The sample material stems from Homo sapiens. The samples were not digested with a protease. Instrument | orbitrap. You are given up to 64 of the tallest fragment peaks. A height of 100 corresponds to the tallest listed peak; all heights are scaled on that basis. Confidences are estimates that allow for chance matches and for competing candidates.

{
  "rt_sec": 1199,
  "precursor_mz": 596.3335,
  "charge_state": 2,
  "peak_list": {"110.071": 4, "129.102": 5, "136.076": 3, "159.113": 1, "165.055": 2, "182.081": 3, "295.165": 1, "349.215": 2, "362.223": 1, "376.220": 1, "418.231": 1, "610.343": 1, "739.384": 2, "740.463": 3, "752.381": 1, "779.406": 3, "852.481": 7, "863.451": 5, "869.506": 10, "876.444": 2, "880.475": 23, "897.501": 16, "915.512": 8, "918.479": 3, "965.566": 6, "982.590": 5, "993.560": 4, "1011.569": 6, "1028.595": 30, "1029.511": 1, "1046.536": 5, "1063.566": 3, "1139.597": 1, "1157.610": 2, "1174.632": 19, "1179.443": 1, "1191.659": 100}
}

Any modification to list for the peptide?
Modifications to report: none.

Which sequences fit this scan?
1) KQRQRAEIY	99%

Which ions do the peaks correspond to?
[(136.08, "immonium Y"), (182.08, "y1"), (295.17, "y2"), (349.22, "b5++"), (376.22, "b6-NH3++"), (779.41, "y6"), (869.51, "a7"), (880.48, "b7-NH3"), (897.50, "b7"), (918.48, "y7-NH3"), (993.56, "b8-NH3"), (1046.54, "y8-NH3"), (1063.57, "y8"), (1191.66, "p")]

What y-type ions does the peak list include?
y1, y2, y6 and y8.

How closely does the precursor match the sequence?
The error is +0.4 ppm, given a calculated m/z of 596.3333.